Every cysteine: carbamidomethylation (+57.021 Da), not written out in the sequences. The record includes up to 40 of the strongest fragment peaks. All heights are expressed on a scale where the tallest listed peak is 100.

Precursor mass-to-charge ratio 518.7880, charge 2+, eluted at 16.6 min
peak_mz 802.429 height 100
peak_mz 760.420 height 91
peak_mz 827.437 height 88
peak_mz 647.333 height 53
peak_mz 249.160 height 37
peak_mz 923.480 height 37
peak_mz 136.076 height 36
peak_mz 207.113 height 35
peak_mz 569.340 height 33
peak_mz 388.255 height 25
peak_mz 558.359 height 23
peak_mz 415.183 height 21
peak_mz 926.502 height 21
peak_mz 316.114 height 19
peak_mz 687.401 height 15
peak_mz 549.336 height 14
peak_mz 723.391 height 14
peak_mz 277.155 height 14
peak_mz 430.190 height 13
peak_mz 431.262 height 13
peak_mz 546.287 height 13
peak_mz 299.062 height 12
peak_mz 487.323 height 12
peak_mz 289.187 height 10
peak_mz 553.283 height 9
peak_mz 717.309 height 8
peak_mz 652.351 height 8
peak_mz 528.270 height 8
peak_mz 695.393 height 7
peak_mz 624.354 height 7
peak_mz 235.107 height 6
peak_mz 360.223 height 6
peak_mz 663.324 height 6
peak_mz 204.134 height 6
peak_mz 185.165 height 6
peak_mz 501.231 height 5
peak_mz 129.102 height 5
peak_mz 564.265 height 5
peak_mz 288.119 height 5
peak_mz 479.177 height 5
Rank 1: IYITDAAAAK
Match confidence: 0.99
Mods: none
Molecular formula: C47H77N11O15
Calculated mass: 1035.5601 Da
Precursor mass error: +1.3 ppm
Share of listed intensity explained: 37%
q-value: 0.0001
Precursor neutral mass: 1035.561 Da
Order not fixed by the main ion series: A8-K10
Explained peaks: [(129.102, "y(1)-18"), (136.076, "imm Y"), (249.160, "a(2)"), (277.155, "b(2)"), (288.119, "int(TDA)"), (289.187, "y(3)"), (360.223, "y(4)"), (431.262, "y(5)"), (546.287, "y(6)"), (647.333, "y(7)"), (760.420, "y(8)"), (923.480, "y(9)")]

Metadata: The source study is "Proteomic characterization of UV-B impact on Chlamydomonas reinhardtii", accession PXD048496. The analysed material came from Chlamydomonas reinhardtii. enzyme=trypsin. The experiment used Q Exactive HF as its mass spectrometer.